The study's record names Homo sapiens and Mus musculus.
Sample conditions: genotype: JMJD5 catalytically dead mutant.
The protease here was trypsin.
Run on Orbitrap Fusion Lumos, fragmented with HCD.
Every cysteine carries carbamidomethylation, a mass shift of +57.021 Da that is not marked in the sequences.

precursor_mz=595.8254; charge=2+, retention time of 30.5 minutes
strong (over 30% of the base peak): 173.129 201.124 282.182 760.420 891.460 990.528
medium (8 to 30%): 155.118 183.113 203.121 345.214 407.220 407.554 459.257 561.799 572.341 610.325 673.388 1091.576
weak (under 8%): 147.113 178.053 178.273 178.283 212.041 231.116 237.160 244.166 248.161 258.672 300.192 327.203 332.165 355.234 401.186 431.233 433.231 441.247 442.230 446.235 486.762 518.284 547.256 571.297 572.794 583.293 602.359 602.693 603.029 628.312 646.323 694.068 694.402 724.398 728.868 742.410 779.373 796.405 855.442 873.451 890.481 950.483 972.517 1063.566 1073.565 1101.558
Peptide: VTVMSTINPTK
Match confidence: 99%
Mods: none
Chemical formula: C51H91N13O17S
Calculated monoisotopic mass: 1189.6377 Da
Bonds covered: 10 of 10
Explained peaks:
mz,ion
147.113,y1+
173.129,a2+
183.113,b2-H2O+
201.124,b2+
203.121,int(VM-CO)
231.116,int(VM)
248.161,y2+
282.182,b3-H2O+
300.192,b3+
327.203,y3-H2O+
332.165,int(TVM)
345.214,y3+
431.233,b4+
441.247,y4-H2O+
442.230,y4-NH3+
446.235,y8++
459.257,y4+
486.762,y9-H2O++
572.341,y5+
673.388,y6+
742.410,y7-H2O+
760.420,y7+
873.451,y8-H2O+
891.460,y8+
972.517,y9-H2O+
990.528,y9+
1073.565,y10-H2O+
1091.576,y10+